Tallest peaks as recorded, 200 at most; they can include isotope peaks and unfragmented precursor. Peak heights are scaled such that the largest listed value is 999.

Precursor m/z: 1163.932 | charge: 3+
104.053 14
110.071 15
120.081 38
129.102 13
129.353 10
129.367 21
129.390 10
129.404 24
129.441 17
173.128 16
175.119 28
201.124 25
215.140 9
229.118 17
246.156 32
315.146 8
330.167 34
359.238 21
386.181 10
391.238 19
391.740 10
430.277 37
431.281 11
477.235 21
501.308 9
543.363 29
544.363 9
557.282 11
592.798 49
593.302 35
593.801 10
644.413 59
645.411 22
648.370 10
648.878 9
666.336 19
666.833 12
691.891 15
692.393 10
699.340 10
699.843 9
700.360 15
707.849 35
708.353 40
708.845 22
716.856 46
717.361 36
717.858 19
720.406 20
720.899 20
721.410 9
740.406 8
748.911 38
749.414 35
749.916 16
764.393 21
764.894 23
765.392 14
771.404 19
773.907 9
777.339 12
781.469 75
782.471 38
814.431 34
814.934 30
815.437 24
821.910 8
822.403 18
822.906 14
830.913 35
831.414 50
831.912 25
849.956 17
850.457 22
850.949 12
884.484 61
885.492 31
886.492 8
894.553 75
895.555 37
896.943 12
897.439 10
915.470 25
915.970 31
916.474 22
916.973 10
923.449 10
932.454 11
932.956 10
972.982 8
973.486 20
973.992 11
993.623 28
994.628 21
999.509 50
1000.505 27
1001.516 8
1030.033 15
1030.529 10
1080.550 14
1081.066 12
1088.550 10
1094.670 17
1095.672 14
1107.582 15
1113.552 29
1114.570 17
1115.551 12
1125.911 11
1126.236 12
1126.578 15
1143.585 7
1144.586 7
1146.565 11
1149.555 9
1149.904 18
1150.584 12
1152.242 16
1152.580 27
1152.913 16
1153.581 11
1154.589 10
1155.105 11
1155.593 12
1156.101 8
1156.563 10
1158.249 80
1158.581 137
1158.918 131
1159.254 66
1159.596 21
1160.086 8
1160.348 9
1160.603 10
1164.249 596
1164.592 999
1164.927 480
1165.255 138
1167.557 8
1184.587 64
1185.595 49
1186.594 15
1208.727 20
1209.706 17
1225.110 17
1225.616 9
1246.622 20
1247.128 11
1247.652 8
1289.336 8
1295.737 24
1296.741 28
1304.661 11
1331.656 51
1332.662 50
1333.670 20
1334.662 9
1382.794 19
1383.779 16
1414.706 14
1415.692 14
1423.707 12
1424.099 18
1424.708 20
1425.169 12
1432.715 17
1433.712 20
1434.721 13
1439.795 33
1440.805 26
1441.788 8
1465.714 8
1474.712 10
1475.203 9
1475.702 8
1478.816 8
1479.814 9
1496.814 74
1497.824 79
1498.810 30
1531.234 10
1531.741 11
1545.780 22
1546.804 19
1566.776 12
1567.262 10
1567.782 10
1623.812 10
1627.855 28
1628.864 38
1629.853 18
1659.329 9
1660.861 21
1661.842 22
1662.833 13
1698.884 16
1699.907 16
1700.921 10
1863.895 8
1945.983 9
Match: DIVTRDAIDNAFTIDMAMGGSSNTVLHTLAIAR - 90%
Mods: none | Chemical formula: C148H245N43O50S2 | Monoisotopic mass: 3488.7392 Da | Share of listed intensity explained: 47% | Protein: Dihydroxy-acid dehydratase (ilvD, B2UR52) | Residues: 249-281 | Organism: Akkermansia muciniphila | Precursor neutral mass: 3488.774 Da | Order not shown by the fragments: D1-I2, V3-D6, S22-N23
Identified fragments: 104.05 is immonium M, 110.07 is immonium H, 120.08 is immonium F, 175.12 is y_1, 201.12 is a_2, 215.14 is int TI, 229.12 is b_2, 246.16 is y_2, 330.17 is int TID, 359.24 is y_3, 391.24 is y_7++, 391.74 is y_7++ 13C, 430.28 is y_4, 431.28 is y_4 13C, 477.24 is int FTID, 543.36 is y_5, 544.36 is y_5 13C, 557.28 is b_10++, 592.80 is b_11++, 593.30 is b_11++ 13C, 593.80 is b_11++ 13C2, 644.41 is y_6, 645.41 is y_6 13C, 648.37 is y_12++, 666.34 is b_12++, 666.83 is b_12++ 13C, 691.89 is y_13++, 692.39 is y_13++ 13C, 700.36 is b_6, 707.85 is b_13-H2O++, 708.35 is b_13-H2O++ 13C, 716.86 is b_13++, 717.36 is b_13++ 13C, 717.86 is b_13++ 13C2, 720.41 is y_14++, 740.41 is y_15-NH3++, 748.91 is y_15++, 749.41 is y_15++ 13C, 749.92 is y_15++ 13C2, 764.39 is b_14-H2O++, 764.89 is b_14-NH3++, 765.39 is b_14-NH3++ 13C, 771.40 is b_7, 781.47 is y_7, 782.47 is y_7 13C, 814.43 is y_16++, 814.93 is y_16++ 13C, 815.44 is y_16++ 13C2, 821.91 is b_15-H2O++, 822.40 is b_15-NH3++, 822.91 is b_15-NH3++ 13C, 830.91 is b_15++, 831.41 is b_15++ 13C, 831.91 is b_15++ 13C2, 849.96 is y_17++, 850.46 is y_17++ 13C, 884.48 is b_8, 885.49 is b_8 13C, 886.49 is b_8 13C2, 894.55 is y_8, 895.56 is y_8 13C, 915.47 is y_18++, 915.97 is y_18++ 13C, 916.47 is y_18++ 13C2, 916.97 is y_18++ 13C3, 923.45 is b_17-NH3++, 972.98 is y_19++, 993.62 is y_9, 994.63 is y_9 13C, 999.51 is b_9, 1000.51 is b_9 13C, 1001.52 is b_9 13C2, 1094.67 is y_10, 1095.67 is y_10 13C, 1113.55 is b_10, 1144.59 is y_22-H2O++, 1158.25 is parent-NH3+++, 1158.58 is parent-NH3+++ 13C, 1158.92 is parent-NH3+++ 13C2, 1159.25 is parent-NH3+++ 13C3, 1167.56 is b_11-NH3, 1184.59 is b_11, 1185.60 is b_11 13C, 1186.59 is b_11 13C2, 1295.74 is y_12, 1296.74 is y_12 13C, 1331.66 is b_12, 1332.66 is b_12 13C, 1333.67 is b_12 13C2, 1334.66 is b_12 13C3, 1414.71 is b_13-H2O, 1415.69 is b_13-NH3, 1432.72 is b_13, 1433.71 is b_13 13C, 1434.72 is b_13 13C2, 1439.80 is y_14, 1440.81 is y_14 13C, 1478.82 is y_15-H2O, 1479.81 is y_15-H2O 13C, 1496.81 is y_15, 1497.82 is y_15 13C, 1545.78 is b_14, 1627.86 is y_16, 1628.86 is y_16 13C, 1698.88 is y_17

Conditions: Sampled organism(s): Akkermansia muciniphila ATCC BAA-835. Conditions of this sample: strain: MucT (ATCC BAA-835); material: cells; medium: basal medium; treatment: vehicle control; time: 21 h. The protein sample was treated with trypsin for digestion. Mass spectrometer: Orbitrap Exploris 480. Fragmentation method: HCD.